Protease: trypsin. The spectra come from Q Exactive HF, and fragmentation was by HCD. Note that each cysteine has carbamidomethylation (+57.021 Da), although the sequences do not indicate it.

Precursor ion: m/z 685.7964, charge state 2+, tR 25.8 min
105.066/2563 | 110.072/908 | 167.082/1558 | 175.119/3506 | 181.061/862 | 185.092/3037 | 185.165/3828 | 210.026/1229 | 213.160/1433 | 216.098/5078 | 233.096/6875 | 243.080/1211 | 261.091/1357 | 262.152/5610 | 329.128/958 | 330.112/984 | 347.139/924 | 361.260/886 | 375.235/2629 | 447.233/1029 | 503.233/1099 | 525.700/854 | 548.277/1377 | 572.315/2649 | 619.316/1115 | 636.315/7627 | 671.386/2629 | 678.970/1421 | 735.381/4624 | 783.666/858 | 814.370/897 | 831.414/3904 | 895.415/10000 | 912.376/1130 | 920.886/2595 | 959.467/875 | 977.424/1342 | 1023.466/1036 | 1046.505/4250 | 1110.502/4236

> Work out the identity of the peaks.
175.119	y1
216.098	internal-SQ
233.096	a2
243.080	b2-H2O
261.091	b2
262.152	y2
329.128	internal-MSQ-H2O
330.112	b3-H2O
347.139	internal-MSQ
375.235	y3
503.233	y8-H2O++
572.315	y5-CH4SO
636.315	y5
671.386	y6-CH4SO
735.381	y6
831.414	y7-CH4SO
895.415	y7
1023.466	y8
1046.505	y9-CH4SO
1110.502	y9

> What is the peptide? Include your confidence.
EMSQCVNM(ox)ISR
How sure: 99%
Other candidates: none

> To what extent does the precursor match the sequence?
theoretical_mz=685.7967; error=-0.4 ppm.

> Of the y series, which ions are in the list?
y1, y2, y3, y5, y6, y7, y8 and y9.

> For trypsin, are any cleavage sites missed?
No, none.

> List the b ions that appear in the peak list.
b2.